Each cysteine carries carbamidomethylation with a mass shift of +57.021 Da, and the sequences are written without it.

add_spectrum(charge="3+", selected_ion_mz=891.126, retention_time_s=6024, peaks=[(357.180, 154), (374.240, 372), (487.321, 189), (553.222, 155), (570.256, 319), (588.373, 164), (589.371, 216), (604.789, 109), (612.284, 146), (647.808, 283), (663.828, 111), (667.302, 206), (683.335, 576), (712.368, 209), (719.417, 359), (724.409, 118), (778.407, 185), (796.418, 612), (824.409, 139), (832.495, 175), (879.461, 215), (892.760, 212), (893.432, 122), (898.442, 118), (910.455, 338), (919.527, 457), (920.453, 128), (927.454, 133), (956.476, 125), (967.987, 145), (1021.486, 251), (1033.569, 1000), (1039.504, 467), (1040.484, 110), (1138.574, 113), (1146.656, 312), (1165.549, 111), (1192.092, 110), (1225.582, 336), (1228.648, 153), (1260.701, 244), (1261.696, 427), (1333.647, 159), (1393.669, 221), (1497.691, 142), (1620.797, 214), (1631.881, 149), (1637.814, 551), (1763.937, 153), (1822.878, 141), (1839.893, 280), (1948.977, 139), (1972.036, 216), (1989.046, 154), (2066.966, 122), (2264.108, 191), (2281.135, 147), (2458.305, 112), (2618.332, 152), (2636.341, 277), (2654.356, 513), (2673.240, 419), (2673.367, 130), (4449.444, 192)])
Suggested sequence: QSPQEILNEWSVNLNSLMTIINK
Match probability: 0.99
Formula: C117H191N31O38S
Monoisotopic mass: 2670.3687 Da
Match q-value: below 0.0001
Measured neutral mass: 2670.356 Da
What each peak is:
374.240	y3
487.321	y4
588.373	y5
719.417	y6
832.495	y7
919.527	y8
1033.569	y9
1146.656	y10
1260.701	y11
1989.046	y17
1228.648	y21++
570.256	b5
683.335	b6
796.418	b7
910.455	b8
1039.504	b9
1225.582	b10
1839.893	b16
1972.036	y17-NH3
553.222	b5-NH3
778.407	b7-H2O
893.432	b8-NH3
1021.486	b9-H2O
1393.669	b12-H2O
1620.797	b14-H2O
1822.878	b16-NH3
2066.966	b18-NH3
2281.135	b20-NH3
357.180	internal LNE

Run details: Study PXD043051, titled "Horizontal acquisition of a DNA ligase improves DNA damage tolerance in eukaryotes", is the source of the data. Sample origin: Adineta vaga. Recorded for this sample: material: whole animal soluble protein extract. Protein digestion was performed with trypsin. Tandem mass spectra were obtained on timsTOF Pro.